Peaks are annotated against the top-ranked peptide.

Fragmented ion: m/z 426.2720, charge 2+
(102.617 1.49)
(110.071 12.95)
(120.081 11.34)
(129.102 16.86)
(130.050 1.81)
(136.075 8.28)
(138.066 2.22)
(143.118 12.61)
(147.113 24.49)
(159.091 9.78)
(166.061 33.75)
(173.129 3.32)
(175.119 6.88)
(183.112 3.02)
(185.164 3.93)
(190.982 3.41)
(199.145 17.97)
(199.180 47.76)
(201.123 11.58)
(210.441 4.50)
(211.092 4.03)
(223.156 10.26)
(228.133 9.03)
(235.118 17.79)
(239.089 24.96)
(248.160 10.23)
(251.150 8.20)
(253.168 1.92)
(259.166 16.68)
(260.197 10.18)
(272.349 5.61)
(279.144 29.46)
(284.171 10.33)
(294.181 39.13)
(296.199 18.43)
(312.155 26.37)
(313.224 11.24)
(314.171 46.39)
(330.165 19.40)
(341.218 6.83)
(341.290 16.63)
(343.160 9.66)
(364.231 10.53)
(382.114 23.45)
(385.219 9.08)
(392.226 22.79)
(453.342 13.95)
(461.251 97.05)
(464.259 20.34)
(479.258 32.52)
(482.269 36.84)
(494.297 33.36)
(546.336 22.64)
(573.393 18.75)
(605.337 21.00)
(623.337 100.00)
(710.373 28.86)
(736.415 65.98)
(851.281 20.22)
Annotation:
- 110.071: imm. H
- 129.102: y1-H2O+
- 138.066: a1+
- 147.113: y1+
- 166.061: b1+
- 251.150: a2+
- 260.197: y2+
- 279.144: b2+
- 364.231: a3+
- 392.226: b3+
- 461.251: b4-H2O+
- 479.258: b4+
- 573.393: y5+
Candidates:
#1 [+27.9949]-HILSLIK - 0.85
Modified residues: formylation on the N-terminus | Molecular formula: C40H70N10O10 | Precursor error: +2.1 ppm | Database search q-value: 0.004

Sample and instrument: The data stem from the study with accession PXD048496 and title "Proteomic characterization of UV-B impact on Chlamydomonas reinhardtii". The specimen is from Chlamydomonas reinhardtii. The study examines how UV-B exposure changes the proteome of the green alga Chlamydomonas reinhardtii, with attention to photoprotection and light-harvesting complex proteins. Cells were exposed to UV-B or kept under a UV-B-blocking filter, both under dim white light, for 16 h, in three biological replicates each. Sample conditions: material: cells, membrane-enriched pellet; treatment: UV-B; time: 16 h; medium: High Salt Medium. Peptides were produced with trypsin as the protease. Analysis was carried out on Q Exactive HF.